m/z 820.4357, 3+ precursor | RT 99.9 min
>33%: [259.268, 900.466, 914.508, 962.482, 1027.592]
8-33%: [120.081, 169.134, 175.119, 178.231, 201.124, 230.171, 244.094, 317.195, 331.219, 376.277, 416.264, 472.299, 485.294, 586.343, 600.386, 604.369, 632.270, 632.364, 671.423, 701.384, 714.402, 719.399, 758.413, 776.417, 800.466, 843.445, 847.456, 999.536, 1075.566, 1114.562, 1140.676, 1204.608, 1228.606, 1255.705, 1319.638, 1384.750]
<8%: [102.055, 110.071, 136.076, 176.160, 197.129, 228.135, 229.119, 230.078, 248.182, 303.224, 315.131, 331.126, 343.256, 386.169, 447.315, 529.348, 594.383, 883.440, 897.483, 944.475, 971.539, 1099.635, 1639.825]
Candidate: [+229.1629]-TPGFSGADLEN[+0.9840]LLNEAALVAAR, 0.99
Chemical formula: C105[13C]4H176N27[15N]O36
Precursor mass error: -2.2 ppm
From protein: ATP-dependent zinc metalloprotease FtsH (ftsH, P37476)
Protein positions: 362-383
Identified fragments: 175.119: y1 | 317.195: y3 | 416.264: y4 | 529.348: y5 | 600.386: y6 | 671.423: y7 | 800.466: y8 | 914.508: y9 | 1027.592: y10 | 1140.676: y11 | 1255.705: y12 | 1384.750: y13 | 331.219: b1 | 485.294: b3 | 632.364: b4 | 719.399: b5 | 776.417: b6 | 847.456: b7 | 962.482: b8 | 1075.566: b9 | 1204.608: b10 | 1319.638: b11 | 897.483: y9-NH3 | 701.384: b5-H2O | 758.413: b6-H2O | 944.475: b8-H2O | 303.224: a1 | 604.369: a4 | 201.124: internal DL-CO | 228.135: internal LN | 229.119: internal DL | 244.094: internal NE | 315.131: internal NEA | 331.126: internal SGAD | 386.169: internal NEAA | 102.055: imm. E | 120.081: imm. F | 230.171: tag ion

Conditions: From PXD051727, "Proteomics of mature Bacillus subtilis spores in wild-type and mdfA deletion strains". Sample source (organism): Bacillus subtilis PY79. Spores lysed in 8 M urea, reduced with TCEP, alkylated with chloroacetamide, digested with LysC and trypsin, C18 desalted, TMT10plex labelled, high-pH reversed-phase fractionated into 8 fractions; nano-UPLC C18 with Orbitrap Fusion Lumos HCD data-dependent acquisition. Conditions of this sample: strain: PY79; material: mature spores; extract: high pH reversed-phase peptide fraction; fraction: 3. Proteolytic enzyme: trypsin.